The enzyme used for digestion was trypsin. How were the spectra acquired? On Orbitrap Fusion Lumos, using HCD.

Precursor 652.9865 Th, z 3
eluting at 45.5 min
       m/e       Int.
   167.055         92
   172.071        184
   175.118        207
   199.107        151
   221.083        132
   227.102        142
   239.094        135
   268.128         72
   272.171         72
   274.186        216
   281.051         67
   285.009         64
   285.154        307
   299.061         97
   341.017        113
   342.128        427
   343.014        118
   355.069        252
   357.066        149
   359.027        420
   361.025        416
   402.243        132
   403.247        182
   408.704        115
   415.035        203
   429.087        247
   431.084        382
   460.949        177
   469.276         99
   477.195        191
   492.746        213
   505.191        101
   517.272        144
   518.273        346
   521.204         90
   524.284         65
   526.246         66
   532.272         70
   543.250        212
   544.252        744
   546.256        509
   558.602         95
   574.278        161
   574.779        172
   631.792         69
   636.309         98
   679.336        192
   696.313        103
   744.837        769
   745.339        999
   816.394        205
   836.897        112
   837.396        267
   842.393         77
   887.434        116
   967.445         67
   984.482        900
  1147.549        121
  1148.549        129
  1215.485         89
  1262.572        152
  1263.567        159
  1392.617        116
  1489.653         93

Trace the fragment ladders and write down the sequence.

Precursor m/z 652.9865, charge 3+, neutral mass 1955.938 Da.

y ions in order from the C-terminus, measured from water plus a proton (19.018):
y1 175.118: +156.100 = R
y2 274.186: +99.068 = V
y4 532.272: +258.086 = a gap consistent with E + E
y5 679.336: +147.064 = F
y6 816.394: +137.058 = H
y7 887.434: +71.040 = A
y8 984.482: +97.048 = P
y9 1147.549: +163.067 = Y
y10 1262.572: +115.023 = D
Remaining mass between the last y ion and MH+: 694.37 = an unread stretch

From the N-terminus, the b series, with one proton (1.007) as its origin:
b2 172.071: +171.064 = a gap that fits G + N (order open)
b3 285.154: +113.083 = L/I
b? 469.276: +184.122 = a gap that fits A + L/I (order open)

Given the precursor mass, the b ion at 469.276 and the y ion at 1262.572 break bonds that are 226.10 apart: a gap that fits E + P (order open)

Partial sequence: <171.064>L<184.122><226.10>DYPAHF<258.086>VR. L is written for L/I.

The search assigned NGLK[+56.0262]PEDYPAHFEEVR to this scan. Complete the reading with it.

- NG: calculated 171.064, observed 171.064
- K[+56.0262]: calculated 184.121, observed 184.122
- PE: calculated 226.095, observed 226.10
- EE: calculated 258.085, observed 258.086
Total: 1955.938 Da calculated, 1955.938 Da from the precursor.

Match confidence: 90%
Peak identities:
y1 175.118
y2 274.186
y4 532.272
y5 679.336
y6 816.394
y6++ 408.704
y7 887.434
y8 984.482
y8++ 492.746
y9 1147.549
y9++ 574.278
y10 1262.572
y10++ 631.792
y11++ 696.313
y12++ 744.837
y13++ 836.897
b2 172.071
b3 285.154
b4 469.276
b3-NH3 268.128
int PED 342.128
int PEDY 505.191
int K[+56.0262]PED 526.246
y9++ iso1 574.779
y12++ iso1 745.339
y9 iso1 1148.549
y10 iso1 1263.567